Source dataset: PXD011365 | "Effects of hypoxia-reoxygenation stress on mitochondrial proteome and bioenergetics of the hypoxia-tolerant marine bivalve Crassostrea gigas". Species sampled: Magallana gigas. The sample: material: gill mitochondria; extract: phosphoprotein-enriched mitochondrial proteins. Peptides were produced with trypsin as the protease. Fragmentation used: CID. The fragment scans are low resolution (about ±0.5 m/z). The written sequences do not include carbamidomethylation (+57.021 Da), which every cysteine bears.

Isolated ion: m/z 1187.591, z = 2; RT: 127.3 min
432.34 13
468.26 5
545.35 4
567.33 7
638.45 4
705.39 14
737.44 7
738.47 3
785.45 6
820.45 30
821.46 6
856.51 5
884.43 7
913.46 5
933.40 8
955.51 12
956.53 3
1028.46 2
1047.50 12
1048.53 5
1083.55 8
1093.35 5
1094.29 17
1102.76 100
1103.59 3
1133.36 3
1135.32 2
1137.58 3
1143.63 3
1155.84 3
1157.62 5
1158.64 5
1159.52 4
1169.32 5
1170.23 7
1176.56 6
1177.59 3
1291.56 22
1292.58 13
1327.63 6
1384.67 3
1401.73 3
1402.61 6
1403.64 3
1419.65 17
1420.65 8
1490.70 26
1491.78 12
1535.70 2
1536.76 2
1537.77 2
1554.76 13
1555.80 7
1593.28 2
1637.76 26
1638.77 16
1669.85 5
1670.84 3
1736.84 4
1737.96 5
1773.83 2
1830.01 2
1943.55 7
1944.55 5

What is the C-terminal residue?
Arginine (R).

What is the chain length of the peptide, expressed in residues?
21 residues long.

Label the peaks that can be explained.
432.34 is y4, 545.35 is y5 +I, 705.39 is y6 +C, 820.45 is y7 +D, 933.40 is y8 +I, 1047.50 is y9 +N, 1176.56 is y10 +E, 1291.56 is y11 +D, 1419.65 is y12 +Q, 1490.70 is y13 +A, 1637.76 is y14 +F, 1736.84 is y15 +V, 1102.76 is y19++, 638.45 is b6, 737.44 is b7 +V, 884.43 is b8 +F, 955.51 is b9 +A, 1083.55 is b10 +Q, 1327.63 is b12 +DE, 1554.76 is b14 +NI, 1669.85 is b15 +D, 1158.64 is y10-H2O, 1401.73 is y12-H2O, 1402.61 is y12-NH3, 1536.76 is b14-H2O, 856.51 is a8, 738.47 is b7 13C, 821.46 is y7 13C, 956.53 is b9 13C, 1048.53 is y9 13C, 1177.59 is y10 13C, 1292.58 is y11 13C, 1403.64 is y12-NH3 13C, 1420.65 is y12 13C, 1491.78 is y13 13C, 1555.80 is b14 13C, 1638.77 is y14 13C, 1670.84 is b15 13C, 1737.96 is y15 13C

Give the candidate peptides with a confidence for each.
AVPIEQVFAQDENIDCIGVTR (confidence 99%)

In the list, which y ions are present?
y4, y5, y6, y7, y8, y9, y10, y11, y12, y13, y14, y15 and y19.